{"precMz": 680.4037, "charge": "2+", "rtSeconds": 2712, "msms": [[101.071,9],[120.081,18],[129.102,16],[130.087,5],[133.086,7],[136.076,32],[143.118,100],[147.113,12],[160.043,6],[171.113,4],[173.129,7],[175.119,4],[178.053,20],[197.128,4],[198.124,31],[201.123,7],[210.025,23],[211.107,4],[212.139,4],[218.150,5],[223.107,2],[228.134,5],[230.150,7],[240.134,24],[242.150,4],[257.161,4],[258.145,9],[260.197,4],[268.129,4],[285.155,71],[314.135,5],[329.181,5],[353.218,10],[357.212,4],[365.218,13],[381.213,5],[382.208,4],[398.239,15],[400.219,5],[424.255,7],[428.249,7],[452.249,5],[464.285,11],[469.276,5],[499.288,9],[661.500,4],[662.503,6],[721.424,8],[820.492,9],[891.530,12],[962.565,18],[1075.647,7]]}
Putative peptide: [Carbamidomethyl]-LNIAAVSAVVFAK (confidence 75%)
Neutral mass: 1358.793 Da
Ion assignments: {"a1": 143.12, "b2": 285.16, "internal AVS-H2O": 240.13, "imm. F": 120.08, "y10": 962.57, "y1-H2O": 129.10, "b3": 398.24, "y3": 365.22, "y1": 147.11, "y9": 891.53, "y4": 464.29, "y8": 820.49, "internal AVS": 258.15, "y7": 721.42, "y2-NH3": 201.12, "y11": 1075.65, "internal AAVS": 329.18, "internal NI": 228.13, "y1-NH3": 130.09, "b3-NH3": 381.21, "b4-NH3": 452.25, "b4": 469.28, "y2": 218.15, "internal AAV": 242.15, "internal VSAV": 357.21, "a2": 257.16, "b1": 171.11, "b2-NH3": 268.13}

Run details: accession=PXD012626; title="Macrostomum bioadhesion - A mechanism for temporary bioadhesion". The analysed material came from Macrostomum lignano. Conditions of this sample: strain: DV1; material: adhesive footprints. Digested with trypsin. Recorded with HCD fragmentation (instrument: Q Exactive).